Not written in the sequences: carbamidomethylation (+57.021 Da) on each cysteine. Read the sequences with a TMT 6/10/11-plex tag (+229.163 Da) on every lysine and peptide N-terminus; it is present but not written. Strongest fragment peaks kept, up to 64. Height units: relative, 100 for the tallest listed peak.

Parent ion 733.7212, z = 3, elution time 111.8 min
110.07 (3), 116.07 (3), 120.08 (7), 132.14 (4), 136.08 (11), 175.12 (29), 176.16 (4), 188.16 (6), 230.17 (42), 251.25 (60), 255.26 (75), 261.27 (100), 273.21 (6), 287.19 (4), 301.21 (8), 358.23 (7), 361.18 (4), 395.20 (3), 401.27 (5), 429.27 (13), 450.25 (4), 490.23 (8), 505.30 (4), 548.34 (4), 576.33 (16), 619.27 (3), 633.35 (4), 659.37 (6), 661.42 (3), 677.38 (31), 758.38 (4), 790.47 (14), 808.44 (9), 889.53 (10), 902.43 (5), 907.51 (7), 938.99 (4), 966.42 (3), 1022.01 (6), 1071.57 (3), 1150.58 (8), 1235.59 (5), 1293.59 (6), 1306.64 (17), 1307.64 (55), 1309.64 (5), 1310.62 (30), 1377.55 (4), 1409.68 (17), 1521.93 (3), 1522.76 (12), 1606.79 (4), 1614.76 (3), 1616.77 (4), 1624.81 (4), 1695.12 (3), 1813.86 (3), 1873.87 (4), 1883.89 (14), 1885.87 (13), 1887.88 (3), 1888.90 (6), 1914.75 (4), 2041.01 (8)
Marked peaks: 120.08 = immonium F, 175.12 = y1, 230.17 = intact tag, 273.21 = a1, 301.21 = b1, 358.23 = b2, 361.18 = y3, 401.27 = a3, 429.27 = b3, 490.23 = y4, 548.34 = a4, 576.33 = b4, 619.27 = y5, 659.37 = b5-H2O, 677.38 = b5, 790.47 = b6, 889.53 = b7, 1150.58 = y8, 1293.59 = y9-NH3, 1310.62 = y9, 1409.68 = y10, 1522.76 = y11, 1606.79 = y12-NH3
Assignment: AGAFTLVCSSKEEADR - 99%
Elemental formula: C88[13C]8H157N23[15N]2O31S
Theoretical neutral mass: 2198.1407 Da
Bonds covered: 12 of 15
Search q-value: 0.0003
Source protein: Aspartate aminotransferase (MGAL_10B071831, A0A8B6G9A0)
Protein positions: 286-301
Protein's organism: Mytilus galloprovincialis
Order taken from the database: S9-K11, A14-D15

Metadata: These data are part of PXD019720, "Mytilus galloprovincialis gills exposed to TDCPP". The sample was obtained from Mytilus galloprovincialis. Experimental condition: run type: fraction series; material: gills; mixed conditions: control, solvent control (acetone) and TDCPP 10 µg/L at 7 and 28 days; extract: high pH reversed-phase peptide fraction; fraction: fraction 5. Cleavage enzyme: trypsin. Run on LTQ Orbitrap Elite.